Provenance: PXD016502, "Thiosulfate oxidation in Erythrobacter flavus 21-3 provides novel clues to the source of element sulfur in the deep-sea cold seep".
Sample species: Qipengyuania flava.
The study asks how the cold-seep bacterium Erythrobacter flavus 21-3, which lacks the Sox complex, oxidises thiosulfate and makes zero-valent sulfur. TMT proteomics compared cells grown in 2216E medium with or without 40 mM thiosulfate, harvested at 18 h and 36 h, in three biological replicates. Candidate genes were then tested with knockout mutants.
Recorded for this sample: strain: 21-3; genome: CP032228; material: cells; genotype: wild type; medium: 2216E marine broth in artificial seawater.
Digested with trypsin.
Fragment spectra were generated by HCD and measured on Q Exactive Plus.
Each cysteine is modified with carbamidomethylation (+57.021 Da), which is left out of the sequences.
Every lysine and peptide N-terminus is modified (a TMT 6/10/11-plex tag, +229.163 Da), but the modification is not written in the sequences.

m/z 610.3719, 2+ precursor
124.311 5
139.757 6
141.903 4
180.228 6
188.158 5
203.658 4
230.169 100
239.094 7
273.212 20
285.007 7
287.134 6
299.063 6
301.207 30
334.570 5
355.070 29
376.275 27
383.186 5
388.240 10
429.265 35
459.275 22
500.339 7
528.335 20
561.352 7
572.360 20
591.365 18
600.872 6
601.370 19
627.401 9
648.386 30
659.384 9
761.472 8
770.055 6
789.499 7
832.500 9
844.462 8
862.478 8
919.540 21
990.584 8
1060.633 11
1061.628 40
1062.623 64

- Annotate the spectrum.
  y1 376.275
y3 561.352
y4 648.386
y5 761.472
y6 832.500
y7 919.540
b1 301.207
b2 388.240
b3 459.275
b4 572.360
b5 659.384
b7 844.462
a1 273.212
p-18(2+) 601.370
intact tag 230.169

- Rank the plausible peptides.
  ASAISANK (99%)

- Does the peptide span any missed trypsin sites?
  It has none.